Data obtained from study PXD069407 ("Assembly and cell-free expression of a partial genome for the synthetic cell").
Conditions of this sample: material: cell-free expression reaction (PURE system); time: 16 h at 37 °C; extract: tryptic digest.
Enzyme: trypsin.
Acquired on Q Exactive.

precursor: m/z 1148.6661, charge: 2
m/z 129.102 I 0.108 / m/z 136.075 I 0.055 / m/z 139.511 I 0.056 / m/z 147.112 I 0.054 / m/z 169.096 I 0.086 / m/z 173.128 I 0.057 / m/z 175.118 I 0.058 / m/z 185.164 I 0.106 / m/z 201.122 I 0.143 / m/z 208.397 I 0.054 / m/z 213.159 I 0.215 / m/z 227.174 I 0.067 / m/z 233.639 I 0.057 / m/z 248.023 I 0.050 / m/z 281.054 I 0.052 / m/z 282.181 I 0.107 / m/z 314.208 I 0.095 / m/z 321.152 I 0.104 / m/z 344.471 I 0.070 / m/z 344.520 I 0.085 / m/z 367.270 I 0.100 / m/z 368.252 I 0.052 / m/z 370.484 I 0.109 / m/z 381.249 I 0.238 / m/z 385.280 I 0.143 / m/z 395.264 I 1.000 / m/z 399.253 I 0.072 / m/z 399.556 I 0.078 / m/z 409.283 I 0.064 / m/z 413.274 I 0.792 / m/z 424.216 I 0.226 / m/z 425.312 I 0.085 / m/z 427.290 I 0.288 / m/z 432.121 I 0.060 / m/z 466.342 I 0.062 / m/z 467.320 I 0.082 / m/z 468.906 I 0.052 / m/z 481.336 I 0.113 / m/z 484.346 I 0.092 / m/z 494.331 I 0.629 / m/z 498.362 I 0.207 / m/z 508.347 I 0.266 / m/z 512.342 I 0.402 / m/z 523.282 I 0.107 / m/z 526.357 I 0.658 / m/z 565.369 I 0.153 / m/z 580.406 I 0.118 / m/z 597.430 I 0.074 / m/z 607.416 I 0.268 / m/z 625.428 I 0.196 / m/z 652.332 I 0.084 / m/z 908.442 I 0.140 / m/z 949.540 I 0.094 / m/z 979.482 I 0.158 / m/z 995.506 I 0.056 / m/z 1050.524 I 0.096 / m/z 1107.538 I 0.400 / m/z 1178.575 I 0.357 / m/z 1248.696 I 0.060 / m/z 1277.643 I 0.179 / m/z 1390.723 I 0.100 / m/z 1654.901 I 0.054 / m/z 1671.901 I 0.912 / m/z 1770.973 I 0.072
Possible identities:
  VLSLLVPALLVAGAANAAEVYNK (confidence 99%)
Theoretical neutral mass: 2295.3202 Da | Precursor error: -1.1 ppm | Share of listed intensity explained: 79% | Cleavages seen: 15 of 22 | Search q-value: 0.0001 | Observed mass: 2295.318 Da
Annotated peaks:
m/z 129.102: y1-H2O
m/z 136.075: imm. Y
m/z 147.112: y1
m/z 169.096: int(PA)
m/z 173.128: int(LS-CO)
m/z 185.164: a2
m/z 201.122: int(LS)
m/z 213.159: b2
m/z 227.174: int(LL)
m/z 282.181: b3-H2O
m/z 314.208: int(LSL)
m/z 381.249: int(LVPA)
m/z 385.280: a4
m/z 395.264: b4-H2O
m/z 413.274: b4
m/z 424.216: y3
m/z 427.290: int(LSLL)
m/z 494.331: int(PALLV)
m/z 498.362: a5
m/z 508.347: b5-H2O
m/z 523.282: y4
m/z 526.357: b5
m/z 565.369: int(PALLVA)
m/z 597.430: a6
m/z 607.416: b6-H2O
m/z 625.428: b6
m/z 652.332: y5
m/z 908.442: y8
m/z 979.482: y9
m/z 1050.524: y10
m/z 1107.538: y11
m/z 1178.575: y12
m/z 1277.643: y13
m/z 1390.723: y14
m/z 1671.901: y17
m/z 1770.973: y18